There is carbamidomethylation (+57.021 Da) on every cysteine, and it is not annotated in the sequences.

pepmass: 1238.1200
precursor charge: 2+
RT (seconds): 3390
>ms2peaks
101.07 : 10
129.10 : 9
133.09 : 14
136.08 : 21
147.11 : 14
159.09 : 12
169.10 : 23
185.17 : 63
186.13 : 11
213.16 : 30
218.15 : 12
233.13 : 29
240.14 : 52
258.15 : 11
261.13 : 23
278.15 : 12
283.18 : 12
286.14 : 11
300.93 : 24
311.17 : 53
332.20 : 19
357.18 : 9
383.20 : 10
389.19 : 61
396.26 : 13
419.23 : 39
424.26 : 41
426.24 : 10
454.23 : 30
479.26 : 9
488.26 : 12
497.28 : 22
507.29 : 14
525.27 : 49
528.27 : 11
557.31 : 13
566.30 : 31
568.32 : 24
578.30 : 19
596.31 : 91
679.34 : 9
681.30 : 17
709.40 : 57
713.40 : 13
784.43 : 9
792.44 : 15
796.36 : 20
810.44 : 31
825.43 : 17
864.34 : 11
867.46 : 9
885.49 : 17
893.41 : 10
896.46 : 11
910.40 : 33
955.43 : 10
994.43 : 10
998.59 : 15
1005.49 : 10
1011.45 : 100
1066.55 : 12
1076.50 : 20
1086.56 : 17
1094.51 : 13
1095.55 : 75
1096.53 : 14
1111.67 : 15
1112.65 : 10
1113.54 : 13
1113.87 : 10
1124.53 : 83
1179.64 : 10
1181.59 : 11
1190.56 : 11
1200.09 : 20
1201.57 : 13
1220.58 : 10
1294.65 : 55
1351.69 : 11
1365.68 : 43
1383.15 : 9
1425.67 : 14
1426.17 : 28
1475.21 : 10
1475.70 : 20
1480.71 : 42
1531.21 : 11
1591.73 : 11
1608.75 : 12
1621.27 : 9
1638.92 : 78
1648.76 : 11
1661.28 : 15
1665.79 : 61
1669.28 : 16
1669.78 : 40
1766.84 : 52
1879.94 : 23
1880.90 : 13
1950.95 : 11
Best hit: N(deam)GLPAAALTGQDAGIITNDDFSNAK
Conf.: secure, 98%
Alternatives: n/a
Molecular formula: C105H167N29O40
Precursor error: +13.3 ppm
Bonds covered: 20 of 24
Taxon: Carnobacterium maltaromaticum
Residues the ladder does not order: N1-L3, G14-I15
Explained peaks:
101.07 Q immonium
129.10 y1-H2O
147.11 y1
169.10 internal PA
218.15 y2
240.14 internal PAA
258.15 a3
286.14 b3
311.17 internal PAAA
332.20 y3
357.18 internal DAGI
383.20 b4
419.23 y4
424.26 internal PAAAL
426.24 a5
454.23 b5
497.28 a6
525.27 b6
566.30 y5
568.32 a7
578.30 b7-H2O
596.31 b7
709.40 b8
792.44 b9-H2O
796.36 y7
810.44 b9
867.46 b10
910.40 y8
994.43 y9-NH3
1011.45 y9
1086.56 y22-H2O++
1095.55 y22++
1124.53 y10
1181.59 b13
1220.58 y11-NH3
1294.65 y12
1351.69 b15
1365.68 y13
1480.71 y14
1591.73 y15-NH3
1608.75 y15
1648.76 y16-NH3
1665.79 y16
1766.84 y17
1879.94 y18
1950.95 y19

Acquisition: Conditions of this sample: material: bacterial cells; medium: meat simulation medium; time: exponential growth phase. The peptides come from proteins digested with trypsin. Spectra were acquired by HCD fragmentation; the instrument was Q Exactive HF-X.